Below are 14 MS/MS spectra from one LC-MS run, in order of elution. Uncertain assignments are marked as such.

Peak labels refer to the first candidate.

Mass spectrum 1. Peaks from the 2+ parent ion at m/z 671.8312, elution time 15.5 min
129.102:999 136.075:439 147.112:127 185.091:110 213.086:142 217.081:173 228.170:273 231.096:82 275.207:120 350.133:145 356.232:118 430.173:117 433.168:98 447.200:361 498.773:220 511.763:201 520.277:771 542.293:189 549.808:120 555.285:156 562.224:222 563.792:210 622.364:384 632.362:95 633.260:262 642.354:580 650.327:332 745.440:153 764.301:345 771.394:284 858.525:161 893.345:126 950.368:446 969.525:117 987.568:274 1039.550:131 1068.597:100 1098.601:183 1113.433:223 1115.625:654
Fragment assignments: 642.354: y_5+, 771.394: y_6+ +E, 1039.550: y_8+ +PK(carb), 520.277: y_8++, 563.792: y_9++ +S, 217.081: b_2+ +SE, 511.763: y_8-NH3++, 555.285: y_9-NH3++
Sequence: SESPK(carb)EPEQLR, possible, 40%; else none of these, possible, 60%

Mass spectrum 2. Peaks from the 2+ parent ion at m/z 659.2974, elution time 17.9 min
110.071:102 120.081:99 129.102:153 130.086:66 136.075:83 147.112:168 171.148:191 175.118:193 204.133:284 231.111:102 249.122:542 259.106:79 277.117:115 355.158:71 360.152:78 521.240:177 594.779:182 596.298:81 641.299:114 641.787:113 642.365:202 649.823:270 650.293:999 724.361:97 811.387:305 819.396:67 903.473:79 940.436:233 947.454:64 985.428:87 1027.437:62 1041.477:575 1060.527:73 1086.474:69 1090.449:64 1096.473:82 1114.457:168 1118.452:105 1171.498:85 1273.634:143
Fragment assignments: 147.112: y_1+ +K, 204.133: y_2+ +G, 355.158: y_3+ +E(na), 596.298: y_5+ +LQ, 724.361: y_6+ +Q, 811.387: y_7+ +S, 940.436: y_8+ +E, 1041.477: y_9+ +T, 521.240: y_9++, 594.779: y_10++ +F, 277.117: b_2+ +EF, 1114.457: b_9+, 1171.498: b_10+ +G, 129.102: y_1-H2O+, 130.086: y_1-NH3+, 259.106: b_2-H2O+, 360.152: b_3-H2O+, 249.122: a_2+, 650.293: precursor-H2O++, 120.081: imm F
Sequence: EFTESQLQEGK with a sodium ion in place of a proton (+21.982 Da); the site is not settled, probable, 90%
Source protein: Transgelin (TAGLN, Q01995); Species: Homo sapiens

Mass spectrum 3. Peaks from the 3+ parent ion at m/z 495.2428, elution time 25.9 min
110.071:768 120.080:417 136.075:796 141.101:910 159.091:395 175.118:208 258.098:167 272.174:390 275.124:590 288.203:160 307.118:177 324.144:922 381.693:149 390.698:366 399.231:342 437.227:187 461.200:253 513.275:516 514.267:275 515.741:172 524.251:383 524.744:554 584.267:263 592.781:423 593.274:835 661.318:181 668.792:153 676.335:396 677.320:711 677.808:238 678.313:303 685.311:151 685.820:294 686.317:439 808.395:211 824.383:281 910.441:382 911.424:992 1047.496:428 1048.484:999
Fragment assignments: 175.118: y_1+ +R, 288.203: y_2+ +L, 399.231: y_3+ +E(-h2o), 513.275: y_4+ +N, 676.335: y_5+ +Y, 910.441: y_7+ +SF, 1047.496: y_8+ +H, 524.251: y_8++, 592.781: y_9++ +H, 685.820: y_10++ +W, 437.227: b_3+ +IWH, 661.318: b_5+ +HS, 515.741: y_8-NH3++, 584.267: y_9-NH3++, 272.174: a_2+, 275.124: int HH, 324.144: int WH, 461.200: int WHH, 110.071: imm H, 120.080: imm F, 136.075: imm Y, 159.091: imm W, 686.317: y_10++ isotope
Sequence: IWHHSFYNE(-h2o)LR, probable, 90%
Mods: dehydration on E9; Precursor mass error: -6.1 ppm; Explained intensity: 55%

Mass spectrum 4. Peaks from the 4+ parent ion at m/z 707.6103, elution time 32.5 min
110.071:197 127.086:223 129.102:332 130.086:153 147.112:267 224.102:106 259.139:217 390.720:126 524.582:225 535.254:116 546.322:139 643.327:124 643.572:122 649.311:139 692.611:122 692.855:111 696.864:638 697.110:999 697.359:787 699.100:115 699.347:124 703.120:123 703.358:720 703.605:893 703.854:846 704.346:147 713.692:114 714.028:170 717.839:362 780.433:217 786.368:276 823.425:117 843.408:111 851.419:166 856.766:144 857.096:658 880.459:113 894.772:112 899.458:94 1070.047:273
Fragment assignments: 147.112: y_1+ +K, 546.322: y_5+, 780.433: y_7+ +PH, 390.720: y_7++, 535.254: y_9++ +EC(cam), 649.311: y_11++ +LD, 717.839: y_12++ +H, 786.368: y_13++ +H, 524.582: y_13+++, 899.458: y_15++ +II, 1070.047: y_18++ +PLM, 713.692: y_18+++, 823.425: y_21+++ +SNK, 857.096: y_22+++ +T, 259.139: b_2+ +SK(carb), 129.102: y_1-H2O+, 130.086: y_1-NH3+, 703.358: precursor-NH3++++, 110.071: imm H, 703.605: precursor-NH3++++ isotope, 703.854: precursor-NH3++++ 2nd isotope, 714.028: y_18+++ isotope
Sequence: SK(carb)TSNKPLMIIHHLDEC(cam)PHSQALK, probable, 85%; else none of these, unlikely, 15%
Mods: carbamylation on K2 and carbamidomethylation on C17; Precursor mass error: -5.2 ppm; Explained intensity: 60%; Source protein: Anterior gradient protein 2 homolog (AGR2, O95994); Species: Homo sapiens

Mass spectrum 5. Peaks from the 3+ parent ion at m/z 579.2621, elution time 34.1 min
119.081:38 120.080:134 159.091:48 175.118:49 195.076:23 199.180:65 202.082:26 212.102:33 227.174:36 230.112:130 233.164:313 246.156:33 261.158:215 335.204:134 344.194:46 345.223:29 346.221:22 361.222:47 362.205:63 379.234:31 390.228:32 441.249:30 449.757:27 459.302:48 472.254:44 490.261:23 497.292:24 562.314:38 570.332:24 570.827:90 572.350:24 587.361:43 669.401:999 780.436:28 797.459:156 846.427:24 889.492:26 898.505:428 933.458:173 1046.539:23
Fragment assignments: 175.118: y_1+ +R, 346.221: y_2+ +K(carb), 459.302: y_3+ +I, 587.361: y_4+ +Q, 202.082: b_2+ +SN, 570.332: y_4-NH3+, 159.091: imm W
Sequence: SNEDQSMGNWQIK(carb)R, possible, 40%; else none of these, possible, 60%

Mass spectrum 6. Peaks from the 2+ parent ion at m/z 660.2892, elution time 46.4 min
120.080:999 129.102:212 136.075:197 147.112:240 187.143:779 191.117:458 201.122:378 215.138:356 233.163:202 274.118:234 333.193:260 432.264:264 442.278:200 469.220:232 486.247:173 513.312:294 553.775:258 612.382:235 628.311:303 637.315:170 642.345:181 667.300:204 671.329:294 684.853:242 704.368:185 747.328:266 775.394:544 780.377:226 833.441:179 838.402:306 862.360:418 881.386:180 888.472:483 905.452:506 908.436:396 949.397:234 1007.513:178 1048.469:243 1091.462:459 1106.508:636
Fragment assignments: 469.220: y_3+ +MYR, 747.328: y_5+ +FM, 862.360: y_6+ +D, 1091.462: y_8+ +TQ, 201.122: a_2+, 120.080: imm F, 136.075: imm Y
Sequence: EVTQDFMMYR, likely, 70%; else none of these, unlikely, 30%

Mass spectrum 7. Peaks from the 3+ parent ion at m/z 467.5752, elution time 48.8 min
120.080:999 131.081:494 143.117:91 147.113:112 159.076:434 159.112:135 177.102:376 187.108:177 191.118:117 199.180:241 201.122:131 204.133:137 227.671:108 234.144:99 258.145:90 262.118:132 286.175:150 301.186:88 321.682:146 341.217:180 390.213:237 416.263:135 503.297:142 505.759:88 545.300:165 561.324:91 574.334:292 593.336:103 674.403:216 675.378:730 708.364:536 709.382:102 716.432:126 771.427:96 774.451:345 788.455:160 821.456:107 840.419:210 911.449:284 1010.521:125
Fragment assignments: 416.263: y_3+ +LQR, 545.300: y_4+ +E, 321.682: y_5++ +P, 840.419: y_7+ +DT(-h2o), 911.449: y_8+ +A, 1010.521: y_9+ +V, 505.759: y_9++, 708.364: y_6-NH3+, 177.102: a_2+, 286.175: int SVV, 120.080: imm F
Sequence: GFSVVADT(-h2o)PELQR, possible, 50%; else GFSVVAD(-h2o)TPELQR, possible, 40%
The peaks do not settle the modification site.
Source protein: LIM and SH3 domain protein 1 (LASP1, Q14847); Species: Homo sapiens

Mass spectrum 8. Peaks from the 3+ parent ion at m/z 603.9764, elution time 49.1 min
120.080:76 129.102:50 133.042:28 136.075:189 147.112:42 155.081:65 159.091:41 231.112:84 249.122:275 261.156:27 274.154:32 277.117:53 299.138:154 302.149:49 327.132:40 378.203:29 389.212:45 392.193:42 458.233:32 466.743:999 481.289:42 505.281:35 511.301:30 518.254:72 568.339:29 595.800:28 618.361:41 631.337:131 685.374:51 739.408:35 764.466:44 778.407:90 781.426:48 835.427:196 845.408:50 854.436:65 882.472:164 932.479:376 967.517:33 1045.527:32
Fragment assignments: 147.112: y_1+ +K, 389.212: y_3+ +NQ, 518.254: y_4+ +E, 631.337: y_5+ +L, 778.407: y_6+ +F, 835.427: y_7+ +G, 932.479: y_8+ +P, 466.743: y_8++, 129.102: y_1-H2O+, 458.233: y_8-NH3++, 155.081: int PG, 249.122: int EF-CO, 261.156: int FL, 277.117: int EF, 302.149: int FPG, 120.080: imm F
Sequence: VLMEKEFPGFLENQK via the M+1 peak, confident, 98%
Mods: none; Explained intensity: 65%; Source protein: Protein S100-A10 (S100A10, P60903); Species: Homo sapiens

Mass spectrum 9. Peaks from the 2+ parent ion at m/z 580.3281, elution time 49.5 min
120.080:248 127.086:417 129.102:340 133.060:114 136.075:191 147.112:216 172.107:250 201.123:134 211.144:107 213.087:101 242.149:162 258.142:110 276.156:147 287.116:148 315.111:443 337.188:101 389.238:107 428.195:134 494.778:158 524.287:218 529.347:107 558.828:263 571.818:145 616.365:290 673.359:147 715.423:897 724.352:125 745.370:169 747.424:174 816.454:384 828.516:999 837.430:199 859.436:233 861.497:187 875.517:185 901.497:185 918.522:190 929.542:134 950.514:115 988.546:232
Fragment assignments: 147.112: y_1+ +K, 276.156: y_2+ +E, 389.238: y_3+ +I, 616.365: y_5+ +NL, 828.516: y_7+ +LV, 988.546: y_8+ +C(cam), 494.778: y_8++, 129.102: y_1-H2O+, 258.142: y_2-H2O+, 315.111: b_2-NH3+, 428.195: b_3-NH3+, 571.818: precursor-NH3++
Sequence: K(carb)C(cam)LVNLIEK, likely, 65%; else (carb)-KC(cam)LVNLIEK, unlikely, 25%
The peaks do not settle the modification site.
Source protein: Complement factor B (CFB, P00751); Species: Homo sapiens

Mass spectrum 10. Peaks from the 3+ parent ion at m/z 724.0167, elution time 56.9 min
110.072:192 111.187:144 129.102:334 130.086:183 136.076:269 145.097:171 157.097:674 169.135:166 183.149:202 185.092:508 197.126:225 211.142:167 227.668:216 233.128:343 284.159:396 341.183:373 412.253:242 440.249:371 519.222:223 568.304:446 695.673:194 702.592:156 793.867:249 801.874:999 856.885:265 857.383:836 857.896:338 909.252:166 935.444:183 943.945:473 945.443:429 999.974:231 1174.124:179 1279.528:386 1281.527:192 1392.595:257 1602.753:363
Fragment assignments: 1279.528: y_11+, 1392.595: y_12+ +L, 1602.753: y_14+ +PI, 801.874: y_14++, 943.945: y_17++ +GVQ, 185.092: b_2+ +SP, 284.159: b_3+ +V, 341.183: b_4+ +G, 440.249: b_5+ +V, 568.304: b_6+ +Q, 129.102: y_1-H2O+, 130.086: y_1-NH3+, 856.885: y_15-H2O++, 857.383: y_15-NH3++, 935.444: y_17-NH3++, 157.097: a_2+, 412.253: a_5+, 169.135: int PV-CO, 183.149: int PI-CO, 197.126: int PV, 211.142: int PI, 110.072: imm H
Sequence: SPVGVQPILNEHT(-h2o)FC(cam)AGM(ox)SK, unlikely, 15%; else SPVGVQPILNEHTFC(cam)AGM(ox)S(-h2o)K, unlikely, 10%; else SPVGVQPILNE(-h2o)HTFC(cam)AGM(ox)SK, unlikely, 10%; else none of these, likely, 65%
The peaks do not settle the modification site.

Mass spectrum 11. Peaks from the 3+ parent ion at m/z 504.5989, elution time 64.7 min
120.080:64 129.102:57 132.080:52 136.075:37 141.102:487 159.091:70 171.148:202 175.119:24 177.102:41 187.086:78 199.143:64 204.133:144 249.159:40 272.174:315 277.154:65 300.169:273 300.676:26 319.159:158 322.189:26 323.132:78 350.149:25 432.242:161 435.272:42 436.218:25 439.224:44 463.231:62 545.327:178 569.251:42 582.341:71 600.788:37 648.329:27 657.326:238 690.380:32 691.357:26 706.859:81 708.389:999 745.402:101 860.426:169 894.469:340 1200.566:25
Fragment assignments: 175.119: y_1+ +R, 322.189: y_2+ +F, 435.272: y_3+ +L, 582.341: y_4+ +F, 745.402: y_5+ +Y, 860.426: y_6+ +D, 1200.566: y_9+ +D(-h2o)DK, 600.788: y_9++, 657.326: y_10++ +L, 706.859: y_11++ +V, 199.143: b_2+ +VV, 648.329: y_10-H2O++, 171.148: a_2+, 120.080: imm F, 136.075: imm Y
Sequence: VVLD(-h2o)DKDYFLFR, possible, 45%; else VVLDD(-h2o)KDYFLFR, possible, 45%
The peaks do not settle the modification site.
Source protein: 10 kDa heat shock protein, mitochondrial (HSPE1, P61604); Species: Homo sapiens

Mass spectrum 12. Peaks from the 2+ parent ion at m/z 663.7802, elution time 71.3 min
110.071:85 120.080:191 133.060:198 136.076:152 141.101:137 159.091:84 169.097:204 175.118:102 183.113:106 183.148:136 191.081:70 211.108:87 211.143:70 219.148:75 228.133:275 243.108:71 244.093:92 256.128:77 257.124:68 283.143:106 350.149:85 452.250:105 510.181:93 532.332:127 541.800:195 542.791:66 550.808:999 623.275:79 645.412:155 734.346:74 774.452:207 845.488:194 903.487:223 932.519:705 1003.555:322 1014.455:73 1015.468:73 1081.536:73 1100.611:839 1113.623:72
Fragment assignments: 133.060: y_1+ +N, 350.149: b_2+ +YW, 510.181: b_3+ +C(cam), 623.275: b_4+ +L, 243.108: y_2-H2O+, 244.093: y_2-NH3+, 136.076: imm Y, 159.091: imm W
Sequence: YWC(cam)LWEGAQN, likely, 75%; else none of these, unlikely, 25%

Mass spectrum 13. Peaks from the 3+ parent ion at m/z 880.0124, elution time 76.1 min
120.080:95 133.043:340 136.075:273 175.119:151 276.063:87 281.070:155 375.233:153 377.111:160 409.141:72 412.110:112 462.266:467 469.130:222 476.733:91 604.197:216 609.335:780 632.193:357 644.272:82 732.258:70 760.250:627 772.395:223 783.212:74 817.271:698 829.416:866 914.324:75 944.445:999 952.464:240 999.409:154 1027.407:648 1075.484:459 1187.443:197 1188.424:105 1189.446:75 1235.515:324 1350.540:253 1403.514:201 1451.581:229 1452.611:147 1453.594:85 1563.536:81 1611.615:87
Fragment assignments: 175.119: y_1+ +R, 375.233: y_3+ +SL, 462.266: y_4+ +S, 609.335: y_5+ +F, 772.395: y_6+ +Y, 829.416: y_7+ +G, 944.445: y_8+ +D, 1075.484: y_9+ +M, 1235.515: y_10+ +C(cam), 1350.540: y_11+ +D, 1451.581: y_12+ +T, 1611.615: y_13+ +C(cam), 281.070: b_2+ +C(pyrocam)H, 412.110: b_3+ +M, 469.130: b_4+ +G, 632.193: b_5+ +Y, 760.250: b_6+ +Q, 817.271: b_7+ +G, 409.141: b_7++, 914.324: b_8+ +P, 1027.407: b_9+ +L, 1187.443: b_10+ +C(cam), 1403.514: b_12+ +TD, 1563.536: b_13+ +C(cam), 604.197: a_5+, 732.258: a_6+, 999.409: a_9+, 276.063: int DC(cam), 377.111: int C(cam)TD, 120.080: imm F, 133.043: imm C(cam), 136.075: imm Y
Sequence: C(pyrocam)HMGYQGPLC(cam)TDC(cam)MDGYFSSLR, likely, 75%; else none of these, unlikely, 25%

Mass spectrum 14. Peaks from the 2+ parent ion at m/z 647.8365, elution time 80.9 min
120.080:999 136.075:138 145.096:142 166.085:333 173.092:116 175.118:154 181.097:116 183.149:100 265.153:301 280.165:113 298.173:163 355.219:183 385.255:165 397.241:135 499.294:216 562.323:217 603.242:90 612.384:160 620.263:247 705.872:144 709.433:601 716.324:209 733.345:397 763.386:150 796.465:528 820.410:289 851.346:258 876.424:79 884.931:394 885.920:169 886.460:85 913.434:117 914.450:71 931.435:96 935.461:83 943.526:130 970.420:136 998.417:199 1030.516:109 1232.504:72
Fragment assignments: 166.085: y_1+ +F, 265.153: y_2+ +V, 562.323: y_5+ +PTV, 620.263: b_5+, 733.345: b_6+ +I, 931.435: b_8+ +PT, 1030.516: b_9+ +V, 886.460: y_8-NH3+, 603.242: b_5-NH3+, 716.324: b_6-NH3+, 913.434: b_8-H2O+, 280.165: int PTV-H2O, 298.173: int PTV, 397.241: int PTVV, 120.080: imm F, 136.075: imm Y
Sequence: LDYNNIPTVVF, confident, 99%
Mods: none; Precursor mass error: -1.6 ppm; Explained intensity: 45%; Source protein: Glutathione reductase, mitochondrial (GSR, P00390); Species: Homo sapiens

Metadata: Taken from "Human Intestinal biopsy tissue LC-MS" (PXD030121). Source species: Homo sapiens. Biopsy ground in liquid nitrogen, TCA/acetone precipitation, urea solubilisation, reduction/alkylation, trypsin digestion; EASY-nLC 1200 nanoflow LC, Orbitrap Exploris 480, label-free. The sample: material: colon biopsy tissue; clinical group: severe ulcerative colitis; treatment: none (no infliximab history). Digestion: trypsin. Fragment spectra were generated by HCD and measured on Orbitrap Exploris 480.